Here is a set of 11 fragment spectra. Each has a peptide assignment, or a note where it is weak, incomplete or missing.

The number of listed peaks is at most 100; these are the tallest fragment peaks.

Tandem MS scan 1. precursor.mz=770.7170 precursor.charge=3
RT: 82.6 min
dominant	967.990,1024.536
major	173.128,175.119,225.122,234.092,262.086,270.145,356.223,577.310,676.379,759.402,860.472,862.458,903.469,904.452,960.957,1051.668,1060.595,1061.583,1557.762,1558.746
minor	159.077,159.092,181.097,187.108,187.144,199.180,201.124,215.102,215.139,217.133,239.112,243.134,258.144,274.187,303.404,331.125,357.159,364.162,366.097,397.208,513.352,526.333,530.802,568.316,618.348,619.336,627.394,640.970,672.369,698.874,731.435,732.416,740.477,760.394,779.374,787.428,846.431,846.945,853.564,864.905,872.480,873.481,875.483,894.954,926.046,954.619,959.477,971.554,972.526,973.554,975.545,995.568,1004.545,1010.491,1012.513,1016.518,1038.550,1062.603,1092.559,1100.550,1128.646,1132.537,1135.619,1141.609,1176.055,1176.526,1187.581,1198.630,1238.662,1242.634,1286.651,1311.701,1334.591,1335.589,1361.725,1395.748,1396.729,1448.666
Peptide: SC[Propionamide]LENSSRPTSTIWVSMLAR picked at isotope +1 (prob. 99%)
Mods: propionamide on C2
Matched intensity: 29%
Cleavages seen: 9 of 19
Source protein: DNA-directed RNA polymerase II subunit RPB2 (POLR2B, P30876)
Ion assignments: y1+ = 175.12, y5+ = 577.31, y6+ = 676.38, y7+ = 862.46, y8+ = 975.55, y12+ = 1361.73, y16++ = 903.47, y17++ = 967.99, y18++ = 1024.54, b2+ = 262.09, b12+ = 1334.59, y12-H2O++ = 672.37, y16-NH3++ = 894.95, y17-NH3++ = 959.48, b3-H2O+ = 357.16, a2+ = 234.09, internal-ENS = 331.13, W immonium = 159.09, b12+ M+1 = 1335.59

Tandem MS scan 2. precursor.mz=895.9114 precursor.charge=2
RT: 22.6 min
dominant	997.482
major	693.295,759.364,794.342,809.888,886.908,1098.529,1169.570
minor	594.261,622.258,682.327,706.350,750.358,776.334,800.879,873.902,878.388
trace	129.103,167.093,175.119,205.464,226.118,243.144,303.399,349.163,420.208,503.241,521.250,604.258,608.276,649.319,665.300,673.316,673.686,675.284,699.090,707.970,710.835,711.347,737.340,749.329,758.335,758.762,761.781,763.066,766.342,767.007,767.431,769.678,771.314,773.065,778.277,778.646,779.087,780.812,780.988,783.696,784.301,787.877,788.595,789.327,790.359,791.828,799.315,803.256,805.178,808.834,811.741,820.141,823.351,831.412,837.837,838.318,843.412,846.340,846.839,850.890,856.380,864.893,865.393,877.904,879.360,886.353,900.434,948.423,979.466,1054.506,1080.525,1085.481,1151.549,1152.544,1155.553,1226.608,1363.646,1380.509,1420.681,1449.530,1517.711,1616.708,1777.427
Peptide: no peptide assigned

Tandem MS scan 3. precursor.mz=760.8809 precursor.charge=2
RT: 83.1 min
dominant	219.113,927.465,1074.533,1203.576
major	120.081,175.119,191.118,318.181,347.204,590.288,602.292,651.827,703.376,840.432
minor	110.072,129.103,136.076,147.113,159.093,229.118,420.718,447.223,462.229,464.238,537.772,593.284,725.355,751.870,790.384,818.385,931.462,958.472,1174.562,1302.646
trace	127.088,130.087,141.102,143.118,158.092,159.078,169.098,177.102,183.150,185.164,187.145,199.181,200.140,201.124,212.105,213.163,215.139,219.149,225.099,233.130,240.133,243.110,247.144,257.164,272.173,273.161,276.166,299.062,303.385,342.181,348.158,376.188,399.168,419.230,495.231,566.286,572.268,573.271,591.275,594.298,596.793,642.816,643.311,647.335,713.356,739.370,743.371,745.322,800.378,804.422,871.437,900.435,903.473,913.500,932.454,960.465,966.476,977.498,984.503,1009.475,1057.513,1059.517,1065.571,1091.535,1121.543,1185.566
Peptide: AFVEFSHLQDATR (prob. 99%)
Mods: none
Matched intensity: 77%
Cleavages seen: 12 of 12
Source protein: RNA-binding protein 10 (RBM10, P98175)
Termini: one end was not made by the enzyme
Ion assignments: y1+ = 175.12, y2+ = 276.17, y3+ = 347.20, y4+ = 462.23, y5+ = 590.29, y6+ = 703.38, y7+ = 840.43, y7++ = 420.72, y8+ = 927.47, y8++ = 464.24, y9+ = 1074.53, y9++ = 537.77, y10+ = 1203.58, y10++ = 602.29, y11+ = 1302.65, y11++ = 651.83, y12++ = 725.36, b2+ = 219.11, b3+ = 318.18, b4+ = 447.22, b5+ = 594.30, b7+ = 818.39, b8+ = 931.46, b9+ = 1059.52, b10+ = 1174.56, y1-NH3+ = 158.09, y5-NH3+ = 573.27, y9-NH3+ = 1057.51, y10-H2O+ = 1185.57, y10-H2O++ = 593.28, y11-H2O++ = 642.82, y11-NH3++ = 643.31, b7-H2O+ = 800.38, a2+ = 191.12, a4+ = 419.23, a7+ = 790.38, a8+ = 903.47, precursor-H2O++ = 751.87, internal-VE-CO = 201.12, internal-FV-CO = 219.15, internal-SH = 225.10, internal-VE = 229.12, internal-FV = 247.14, internal-FVE = 376.19, H immonium = 110.07, F immonium = 120.08

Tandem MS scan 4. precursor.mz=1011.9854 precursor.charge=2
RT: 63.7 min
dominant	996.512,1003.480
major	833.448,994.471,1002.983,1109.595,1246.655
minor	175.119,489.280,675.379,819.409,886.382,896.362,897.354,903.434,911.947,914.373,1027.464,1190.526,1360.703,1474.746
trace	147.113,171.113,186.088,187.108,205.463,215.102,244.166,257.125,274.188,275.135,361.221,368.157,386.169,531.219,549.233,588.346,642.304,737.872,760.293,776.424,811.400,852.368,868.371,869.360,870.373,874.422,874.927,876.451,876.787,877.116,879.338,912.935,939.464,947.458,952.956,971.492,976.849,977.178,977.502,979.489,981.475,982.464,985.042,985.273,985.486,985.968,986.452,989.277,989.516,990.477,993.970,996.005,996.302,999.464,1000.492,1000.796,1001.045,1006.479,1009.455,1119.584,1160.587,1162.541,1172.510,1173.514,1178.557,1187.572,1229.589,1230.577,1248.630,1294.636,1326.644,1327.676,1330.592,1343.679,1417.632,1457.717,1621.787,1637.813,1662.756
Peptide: EAGQYNNHLYGTSVQSVR (prob. 99%)
Mods: none
Matched intensity: 76%
Cleavages seen: 16 of 17
Source protein: Disks large homolog 1 (DLG1, Q12959)
Termini: one end was not made by the enzyme
Ion assignments: y1+ = 175.12, y2+ = 274.19, y3+ = 361.22, y4+ = 489.28, y5+ = 588.35, y6+ = 675.38, y7+ = 776.42, y8+ = 833.45, y9+ = 996.51, y10+ = 1109.60, y11+ = 1246.66, y12+ = 1360.70, y13+ = 1474.75, y13++ = 737.87, y14+ = 1637.81, y14++ = 819.41, y16++ = 911.95, y17++ = 947.46, b4+ = 386.17, b5+ = 549.23, b8+ = 914.37, b9+ = 1027.46, b10+ = 1190.53, b15+ = 1662.76, y9-NH3+ = 979.49, y12-NH3+ = 1343.68, y13-NH3+ = 1457.72, y15-H2O++ = 874.42, y15-NH3++ = 874.93, y16-NH3++ = 903.43, b4-H2O+ = 368.16, b5-H2O+ = 531.22, b7-NH3+ = 760.29, b8-H2O+ = 896.36, b8-NH3+ = 897.35, b9-H2O+ = 1009.46, b10-H2O+ = 1172.51, b10-NH3+ = 1173.51, b12-H2O+ = 1330.59, b13-H2O+ = 1417.63, a8+ = 886.38, a9+ = 999.46, precursor-H2O++ = 1002.98, precursor-NH3++ = 1003.48, internal-GQ = 186.09, internal-SV = 187.11, internal-AGQ = 257.13

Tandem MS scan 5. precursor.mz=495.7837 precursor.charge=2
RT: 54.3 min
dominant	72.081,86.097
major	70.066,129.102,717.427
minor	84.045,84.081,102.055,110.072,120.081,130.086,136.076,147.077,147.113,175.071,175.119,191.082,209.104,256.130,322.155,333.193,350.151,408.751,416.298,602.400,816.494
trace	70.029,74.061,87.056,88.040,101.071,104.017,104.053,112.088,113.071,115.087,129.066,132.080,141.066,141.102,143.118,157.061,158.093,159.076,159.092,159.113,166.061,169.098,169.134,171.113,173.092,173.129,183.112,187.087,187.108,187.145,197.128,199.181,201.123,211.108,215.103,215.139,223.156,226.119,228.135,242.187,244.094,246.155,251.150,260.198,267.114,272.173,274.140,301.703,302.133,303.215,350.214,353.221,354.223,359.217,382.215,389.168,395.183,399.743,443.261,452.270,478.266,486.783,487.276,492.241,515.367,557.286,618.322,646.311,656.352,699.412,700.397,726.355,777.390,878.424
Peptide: SSVDSVLKR (prob. 99%)
Mods: none
Matched intensity: 54%
Cleavages seen: 8 of 8
Source protein: Nck-associated protein 1 (NCKAP1, Q9Y2A7)
Termini: one end was not made by the enzyme
Ion assignments: y1+ = 175.12, y2+ = 303.22, y3+ = 416.30, y4+ = 515.37, y5+ = 602.40, y5++ = 301.70, y6+ = 717.43, y6++ = 359.22, y7+ = 816.49, y7++ = 408.75, y8++ = 452.27, b2+ = 175.07, b3+ = 274.14, b4+ = 389.17, y1-NH3+ = 158.09, y6-H2O+ = 699.41, y6-NH3+ = 700.40, y6-H2O++ = 350.21, y7-H2O++ = 399.74, y8-H2O++ = 443.26, b2-H2O+ = 157.06, b3-H2O+ = 256.13, a2+ = 147.08, precursor-H2O++ = 486.78, internal-SV-CO = 159.11, internal-SV-H2O = 169.10, internal-SV = 187.11, internal-VD = 215.10, internal-LK = 242.19, internal-SVD = 302.13, V immonium = 72.08, K-NH3 immonium = 84.08, L/I immonium = 86.10, D immonium = 88.04, R-NH3 immonium = 112.09

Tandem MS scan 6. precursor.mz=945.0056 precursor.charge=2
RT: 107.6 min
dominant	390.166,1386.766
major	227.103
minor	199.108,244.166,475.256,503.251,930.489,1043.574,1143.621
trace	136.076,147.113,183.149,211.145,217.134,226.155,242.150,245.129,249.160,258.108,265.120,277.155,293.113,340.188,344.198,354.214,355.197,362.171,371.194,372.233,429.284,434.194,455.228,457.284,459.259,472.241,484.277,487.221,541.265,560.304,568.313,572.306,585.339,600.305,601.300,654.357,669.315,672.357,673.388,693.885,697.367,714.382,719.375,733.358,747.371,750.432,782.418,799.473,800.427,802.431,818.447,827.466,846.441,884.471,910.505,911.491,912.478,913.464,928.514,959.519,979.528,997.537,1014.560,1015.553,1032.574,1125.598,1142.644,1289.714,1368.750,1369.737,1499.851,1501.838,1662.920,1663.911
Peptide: PEYLPFVLQEITSQPK (prob. 99%)
Mods: none
Matched intensity: 87%
Cleavages seen: 13 of 15
Source protein: Cullin-associated NEDD8-dissociated protein 1 (CAND1, Q86VP6)
Termini: one end was not made by the enzyme
Ion assignments: y1+ = 147.11, y2+ = 244.17, y4+ = 459.26, y5+ = 560.30, y6+ = 673.39, y7+ = 802.43, y8+ = 930.49, y9+ = 1043.57, y10+ = 1142.64, y11+ = 1289.71, y12+ = 1386.77, y12++ = 693.89, y13+ = 1499.85, y13++ = 750.43, y14+ = 1662.92, b2+ = 227.10, b3+ = 390.17, b4+ = 503.25, b5+ = 600.31, b6+ = 747.37, b7+ = 846.44, b8+ = 959.52, y2-H2O+ = 226.16, y3-H2O+ = 354.21, y3-NH3+ = 355.20, y8-H2O+ = 912.48, y8-NH3+ = 913.46, y12-H2O+ = 1368.75, y12-NH3+ = 1369.74, a2+ = 199.11, a3+ = 362.17, a4+ = 475.26, a5+ = 572.31, a6+ = 719.38, a7+ = 818.45, internal-LP-CO = 183.15, internal-LP = 211.15, internal-PF-CO = 217.13, internal-LQ = 242.15, internal-PF = 245.13, internal-YL-CO = 249.16, internal-QE = 258.11, internal-EY-CO = 265.12, internal-YL = 277.16, internal-EY = 293.11, internal-PFV = 344.20, internal-LQE = 371.19, internal-LPFV = 457.28, internal-QEIT = 472.24, internal-LQEI = 484.28, internal-PFVLQ = 585.34, internal-PFVLQE = 714.38, Y immonium = 136.08, y14+ M+1 = 1663.91

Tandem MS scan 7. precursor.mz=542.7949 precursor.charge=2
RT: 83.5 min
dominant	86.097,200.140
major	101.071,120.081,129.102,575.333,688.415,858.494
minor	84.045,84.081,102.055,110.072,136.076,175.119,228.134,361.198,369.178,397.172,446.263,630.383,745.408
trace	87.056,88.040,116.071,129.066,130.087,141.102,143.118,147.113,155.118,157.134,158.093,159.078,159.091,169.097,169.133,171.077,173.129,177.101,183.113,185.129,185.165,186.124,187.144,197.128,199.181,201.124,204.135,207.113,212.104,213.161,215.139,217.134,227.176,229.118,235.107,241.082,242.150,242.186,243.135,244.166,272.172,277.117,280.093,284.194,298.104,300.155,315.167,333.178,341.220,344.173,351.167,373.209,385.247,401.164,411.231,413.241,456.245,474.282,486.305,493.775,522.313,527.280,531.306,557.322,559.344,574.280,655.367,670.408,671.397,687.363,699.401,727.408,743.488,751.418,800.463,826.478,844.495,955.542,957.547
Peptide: none found

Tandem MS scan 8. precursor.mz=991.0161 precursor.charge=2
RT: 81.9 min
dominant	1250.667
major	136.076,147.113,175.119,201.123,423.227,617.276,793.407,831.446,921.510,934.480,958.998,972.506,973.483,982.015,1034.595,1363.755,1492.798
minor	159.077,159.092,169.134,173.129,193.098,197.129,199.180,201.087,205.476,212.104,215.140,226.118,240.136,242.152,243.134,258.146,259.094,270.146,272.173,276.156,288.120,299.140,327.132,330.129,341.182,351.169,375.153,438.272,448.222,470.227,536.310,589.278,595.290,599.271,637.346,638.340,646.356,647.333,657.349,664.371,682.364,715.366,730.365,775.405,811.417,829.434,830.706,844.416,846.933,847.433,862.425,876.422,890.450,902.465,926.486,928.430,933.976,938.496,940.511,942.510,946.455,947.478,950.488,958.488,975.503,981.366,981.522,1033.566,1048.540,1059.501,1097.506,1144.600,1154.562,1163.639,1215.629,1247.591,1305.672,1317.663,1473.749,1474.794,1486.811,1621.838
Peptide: LSSAEELSEIKEQLFEK picked at isotope +1 (prob. 99%)
Mods: none
Matched intensity: 54%
Cleavages seen: 16 of 16
Source protein: Sacsin (SACS, Q9NZJ4)
Ion assignments: y1+ = 147.11, y2+ = 276.16, y3+ = 423.23, y4+ = 536.31, y5+ = 664.37, y6+ = 793.41, y7+ = 921.51, y8+ = 1034.60, y9+ = 1163.64, y10+ = 1250.67, y11+ = 1363.76, y12+ = 1492.80, y13+ = 1621.84, y13++ = 811.42, y14++ = 846.93, y15++ = 890.45, y16++ = 933.98, b2+ = 201.12, b6+ = 617.28, b7+ = 730.37, b9+ = 946.46, y2-H2O+ = 258.15, y5-H2O+ = 646.36, y5-NH3+ = 647.33, y6-H2O+ = 775.41, y12-H2O+ = 1474.79, b3-H2O+ = 270.15, b4-H2O+ = 341.18, b5-H2O+ = 470.23, b6-H2O+ = 599.27, b9-H2O+ = 928.43, b15-NH3++ = 844.42, a2+ = 173.13, precursor-H2O++ = 981.52, precursor-NH3++ = 982.02, internal-SA = 159.08, internal-AE = 201.09, internal-EL-CO = 215.14, internal-QL = 242.15, internal-EL = 243.13, internal-EE = 259.09, internal-SAE = 288.12, internal-AEE = 330.13, internal-SSAE = 375.15, y14++ M+1 = 847.43, y16++ M+1 = 934.48

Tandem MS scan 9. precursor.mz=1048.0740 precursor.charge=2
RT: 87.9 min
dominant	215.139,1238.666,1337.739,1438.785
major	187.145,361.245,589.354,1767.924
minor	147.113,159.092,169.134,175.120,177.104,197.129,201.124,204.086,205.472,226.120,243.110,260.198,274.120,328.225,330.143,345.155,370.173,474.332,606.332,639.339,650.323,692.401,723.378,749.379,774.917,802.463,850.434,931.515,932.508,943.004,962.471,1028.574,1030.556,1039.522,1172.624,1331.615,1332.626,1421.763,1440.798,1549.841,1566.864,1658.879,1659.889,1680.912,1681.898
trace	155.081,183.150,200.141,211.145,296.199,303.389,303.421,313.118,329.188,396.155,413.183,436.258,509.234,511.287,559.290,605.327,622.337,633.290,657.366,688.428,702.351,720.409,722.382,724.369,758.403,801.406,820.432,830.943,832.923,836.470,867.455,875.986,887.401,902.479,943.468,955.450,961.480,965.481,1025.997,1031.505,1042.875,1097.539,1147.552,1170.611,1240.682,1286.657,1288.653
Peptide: TILSNQTVD[Dehydrated]IPENVDITLK (prob. 85%)
Mods: dehydration on D9
Matched intensity: 55%
Cleavages seen: 16 of 18
Source protein: Large ribosomal subunit protein uL6 (RPL9, P32969)
Ion assignments: y1+ = 147.11, y2+ = 260.20, y3+ = 361.25, y4+ = 474.33, y5+ = 589.35, y6+ = 688.43, y7+ = 802.46, y8+ = 931.52, y9+ = 1028.57, y11+ = 1238.67, y12+ = 1337.74, y13+ = 1438.79, y14+ = 1566.86, y15+ = 1680.91, y16+ = 1767.92, b2+ = 215.14, b3+ = 328.23, b6+ = 657.37, b7+ = 758.40, y13-NH3+ = 1421.76, y14-NH3+ = 1549.84, y14-H2O++ = 774.92, y17-NH3++ = 932.51, b2-H2O+ = 197.13, b5-H2O+ = 511.29, b6-H2O+ = 639.34, a2+ = 187.15, internal-IP-CO = 183.15, internal-LS = 201.12, internal-IP = 211.15, internal-NQ = 243.11, internal-SNQ = 330.14

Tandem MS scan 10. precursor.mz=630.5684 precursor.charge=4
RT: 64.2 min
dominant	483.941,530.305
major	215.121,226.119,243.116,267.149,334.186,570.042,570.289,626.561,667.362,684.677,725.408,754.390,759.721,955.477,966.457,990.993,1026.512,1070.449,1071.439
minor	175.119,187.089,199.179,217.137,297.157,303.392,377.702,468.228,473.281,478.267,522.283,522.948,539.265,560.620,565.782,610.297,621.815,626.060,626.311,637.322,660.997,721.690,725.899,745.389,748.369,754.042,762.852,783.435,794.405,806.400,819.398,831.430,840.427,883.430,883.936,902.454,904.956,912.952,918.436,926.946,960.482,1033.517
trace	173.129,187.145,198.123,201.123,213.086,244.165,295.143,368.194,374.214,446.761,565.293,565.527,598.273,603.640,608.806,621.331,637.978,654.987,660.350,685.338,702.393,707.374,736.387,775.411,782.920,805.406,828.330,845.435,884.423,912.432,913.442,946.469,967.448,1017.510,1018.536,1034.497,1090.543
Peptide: no reliable match

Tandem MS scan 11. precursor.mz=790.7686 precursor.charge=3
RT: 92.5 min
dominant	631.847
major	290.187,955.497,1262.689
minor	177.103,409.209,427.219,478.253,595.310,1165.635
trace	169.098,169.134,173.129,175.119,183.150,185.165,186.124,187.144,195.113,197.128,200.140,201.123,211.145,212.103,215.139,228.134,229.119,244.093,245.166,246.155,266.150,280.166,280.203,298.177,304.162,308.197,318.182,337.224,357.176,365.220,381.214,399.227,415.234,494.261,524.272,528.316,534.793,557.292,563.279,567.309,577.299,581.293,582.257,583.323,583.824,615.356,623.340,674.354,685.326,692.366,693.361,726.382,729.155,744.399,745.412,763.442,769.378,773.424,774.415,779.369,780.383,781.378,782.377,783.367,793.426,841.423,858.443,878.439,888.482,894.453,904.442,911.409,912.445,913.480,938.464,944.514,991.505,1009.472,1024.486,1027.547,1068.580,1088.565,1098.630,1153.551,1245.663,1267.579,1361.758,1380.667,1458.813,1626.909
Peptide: [Carbamidomethyl]-FIPLSEPAPVPPIPNEQQLAR (prob. 75%)
Ion assignments: y1+ = 175.12, y2+ = 246.16, y7+ = 858.44, y8+ = 955.50, y8++ = 478.25, y9+ = 1068.58, y9++ = 534.79, y10+ = 1165.64, y10++ = 583.32, y11+ = 1262.69, y11++ = 631.85, y12+ = 1361.76, y13+ = 1458.81, b2+ = 318.18, b3+ = 415.23, b4+ = 528.32, b5+ = 615.36, b6+ = 744.40, b15+ = 1626.91, y7-NH3+ = 841.42, y8-NH3+ = 938.46, y11-NH3+ = 1245.66, y11-NH3++ = 623.34, y17-NH3++ = 913.48, b6-H2O+ = 726.38, a1+ = 177.10, a2+ = 290.19, internal-PA = 169.10, internal-PV-CO = 169.13, internal-LS-CO = 173.13, internal-IP-CO = 183.15, internal-PP = 195.11, internal-PV = 197.13, internal-LS = 201.12, internal-IP = 211.15, internal-PN = 212.10, internal-NE = 244.09, internal-PAP = 266.15, internal-PLS-H2O = 280.17, internal-PLS = 298.18, internal-PPI = 308.20, internal-PAPV = 365.22, internal-PLSE = 427.22, internal-PLSEP = 524.27, internal-PLSEPA = 595.31, y10++ M+1 = 583.82

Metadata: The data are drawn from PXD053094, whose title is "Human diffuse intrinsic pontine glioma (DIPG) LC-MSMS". Biological source: Homo sapiens. Sample details: material: anti-Flag immunoprecipitate from whole-cell lysate; extract: Flag affinity pull-down, SDS-PAGE gel bands. Digestion of the proteins employed trypsin. Instrument: Q Exactive HF (fragmentation by HCD).